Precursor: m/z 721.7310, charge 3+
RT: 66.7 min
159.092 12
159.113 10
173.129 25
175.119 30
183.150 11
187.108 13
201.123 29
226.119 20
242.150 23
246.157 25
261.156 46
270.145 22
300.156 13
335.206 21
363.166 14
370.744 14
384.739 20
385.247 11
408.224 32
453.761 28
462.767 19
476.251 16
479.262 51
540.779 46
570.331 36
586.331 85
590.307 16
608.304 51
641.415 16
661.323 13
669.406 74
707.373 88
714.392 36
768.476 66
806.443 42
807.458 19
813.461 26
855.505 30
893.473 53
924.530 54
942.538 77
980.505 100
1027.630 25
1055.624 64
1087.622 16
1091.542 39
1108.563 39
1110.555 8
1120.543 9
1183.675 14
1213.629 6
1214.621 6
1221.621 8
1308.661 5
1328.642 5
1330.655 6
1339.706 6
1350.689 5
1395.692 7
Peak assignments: 159.113 is a2, 173.129 is int SL-CO, 187.108 is b2, 201.123 is int SL, 242.150 is int LQ, 261.156 is y2, 300.156 is int VEA, 335.206 is b6(2+), 384.739 is b7(2+), 408.224 is y3, 462.767 is b9-H2O(2+), 479.262 is y4, 570.331 is b5, 608.304 is y5, 669.406 is b6, 707.373 is y6, 768.476 is b7, 806.443 is y7, 855.505 is b8, 893.473 is y8, 924.530 is b9-H2O, 942.538 is b9, 980.505 is y9, 1027.630 is a10, 1055.624 is b10, 1091.542 is y10-NH3, 1108.563 is y10, 1183.675 is b11
Ranking:
* VSRVQVVSSLQSSVVEAFNK: 0.99
Modified residues: none | Elemental formula: C94H159N27O31 | Theoretical neutral mass: 2162.1695 Da | Precursor mass error: +0.8 ppm | Bond coverage: 15 of 19 | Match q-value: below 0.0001 | Observed mass: 2162.171 Da

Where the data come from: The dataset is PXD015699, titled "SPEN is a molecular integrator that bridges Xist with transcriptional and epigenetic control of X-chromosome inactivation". Source species: Mus musculus. Sample conditions: material: nuclear extract; extract: GFP-trap immunoprecipitate. The digest was prepared with trypsin. Instrument used: Q Exactive HF-X. Fragmentation used: HCD.